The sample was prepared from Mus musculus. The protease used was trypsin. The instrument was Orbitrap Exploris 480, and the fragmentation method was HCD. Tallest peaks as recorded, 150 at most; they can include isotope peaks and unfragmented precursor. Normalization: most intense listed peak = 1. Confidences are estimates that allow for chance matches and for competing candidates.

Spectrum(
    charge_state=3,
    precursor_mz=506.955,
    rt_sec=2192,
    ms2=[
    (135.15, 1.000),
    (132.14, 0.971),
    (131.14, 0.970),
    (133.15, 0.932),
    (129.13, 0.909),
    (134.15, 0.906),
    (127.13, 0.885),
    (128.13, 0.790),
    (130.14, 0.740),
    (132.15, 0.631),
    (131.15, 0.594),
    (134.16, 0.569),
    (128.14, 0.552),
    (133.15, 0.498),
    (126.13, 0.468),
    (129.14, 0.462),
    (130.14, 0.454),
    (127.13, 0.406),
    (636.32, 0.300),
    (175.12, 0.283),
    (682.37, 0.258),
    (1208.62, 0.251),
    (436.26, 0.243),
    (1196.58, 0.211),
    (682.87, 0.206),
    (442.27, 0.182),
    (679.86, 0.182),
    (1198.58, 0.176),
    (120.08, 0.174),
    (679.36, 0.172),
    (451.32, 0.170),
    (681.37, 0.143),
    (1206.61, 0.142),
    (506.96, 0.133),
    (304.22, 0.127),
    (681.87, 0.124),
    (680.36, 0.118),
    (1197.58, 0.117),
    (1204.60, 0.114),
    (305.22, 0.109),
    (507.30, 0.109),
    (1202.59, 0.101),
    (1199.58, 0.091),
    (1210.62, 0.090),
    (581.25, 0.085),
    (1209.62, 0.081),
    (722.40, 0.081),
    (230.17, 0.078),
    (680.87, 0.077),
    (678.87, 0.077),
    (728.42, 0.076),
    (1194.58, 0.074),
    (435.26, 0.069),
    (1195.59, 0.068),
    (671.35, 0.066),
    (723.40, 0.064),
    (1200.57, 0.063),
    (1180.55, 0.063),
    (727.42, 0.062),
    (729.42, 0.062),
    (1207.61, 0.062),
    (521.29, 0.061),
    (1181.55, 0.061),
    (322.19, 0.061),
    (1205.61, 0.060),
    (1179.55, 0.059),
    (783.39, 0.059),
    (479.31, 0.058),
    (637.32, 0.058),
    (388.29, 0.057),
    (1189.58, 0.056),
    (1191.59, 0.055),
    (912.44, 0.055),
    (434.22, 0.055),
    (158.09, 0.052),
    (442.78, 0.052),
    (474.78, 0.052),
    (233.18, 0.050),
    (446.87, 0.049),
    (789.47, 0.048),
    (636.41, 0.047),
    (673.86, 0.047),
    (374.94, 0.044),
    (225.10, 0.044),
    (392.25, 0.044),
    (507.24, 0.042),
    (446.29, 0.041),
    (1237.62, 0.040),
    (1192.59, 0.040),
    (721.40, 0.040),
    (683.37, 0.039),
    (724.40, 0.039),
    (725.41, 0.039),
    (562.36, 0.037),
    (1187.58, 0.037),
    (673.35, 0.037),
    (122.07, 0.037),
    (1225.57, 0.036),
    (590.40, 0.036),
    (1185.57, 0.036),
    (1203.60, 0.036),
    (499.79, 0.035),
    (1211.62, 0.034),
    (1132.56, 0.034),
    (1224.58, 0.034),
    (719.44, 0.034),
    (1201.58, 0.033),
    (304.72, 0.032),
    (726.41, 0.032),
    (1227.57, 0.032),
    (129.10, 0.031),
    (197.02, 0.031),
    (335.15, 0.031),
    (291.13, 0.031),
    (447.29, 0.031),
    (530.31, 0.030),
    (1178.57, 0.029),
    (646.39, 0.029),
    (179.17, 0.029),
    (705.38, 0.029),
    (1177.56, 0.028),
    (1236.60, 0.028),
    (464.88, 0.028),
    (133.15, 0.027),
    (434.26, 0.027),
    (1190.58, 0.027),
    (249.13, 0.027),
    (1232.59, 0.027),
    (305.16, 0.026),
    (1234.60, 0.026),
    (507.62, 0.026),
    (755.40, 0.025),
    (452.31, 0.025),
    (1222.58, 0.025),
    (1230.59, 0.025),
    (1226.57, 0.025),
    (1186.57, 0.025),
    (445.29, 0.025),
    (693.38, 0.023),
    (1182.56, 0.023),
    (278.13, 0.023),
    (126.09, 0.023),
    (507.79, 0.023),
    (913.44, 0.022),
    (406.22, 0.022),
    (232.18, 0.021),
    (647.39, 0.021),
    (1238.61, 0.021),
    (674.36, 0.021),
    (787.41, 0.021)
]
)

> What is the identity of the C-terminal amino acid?
R, arginine.

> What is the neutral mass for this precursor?
Mass (neutral) 1517.843 Da, computed as (m/z − 1.00728) × 3.

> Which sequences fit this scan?
1. [TMTpro]-SEDFEK[TMTpro]R | high

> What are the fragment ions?
135.15 -> reporter ion | 132.14 -> reporter ion | 131.14 -> reporter ion | 133.15 -> reporter ion | 129.13 -> reporter ion | 134.15 -> reporter ion | 127.13 -> reporter ion | 128.13 -> reporter ion | 130.14 -> reporter ion | 132.15 -> reporter ion | 131.15 -> reporter ion | 134.16 -> reporter ion | 128.14 -> reporter ion | 133.15 -> reporter ion | 126.13 -> reporter ion | 129.14 -> reporter ion | 130.14 -> reporter ion | 127.13 -> reporter ion | 636.32 -> b3 | 175.12 -> y1 | 442.27 -> y4 2+ | 120.08 -> imm. F | 506.96 -> precursor 3+ | 304.22 -> y2 2+ | 305.22 -> intact tag | 521.29 -> b2 | 783.39 -> b4 | 637.32 -> b3 isotope | 912.44 -> b5 | 158.09 -> y1-NH3 | 442.78 -> y4 2+ isotope | 392.25 -> b1 | 590.40 -> y2-NH3 | 499.79 -> y5 2+ | 719.44 -> y3-NH3 | 304.72 -> y2 2+ isotope | 133.15 -> reporter ion | 755.40 -> a4 | 913.44 -> b5 isotope

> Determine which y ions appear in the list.
y1, y2, y4 and y5.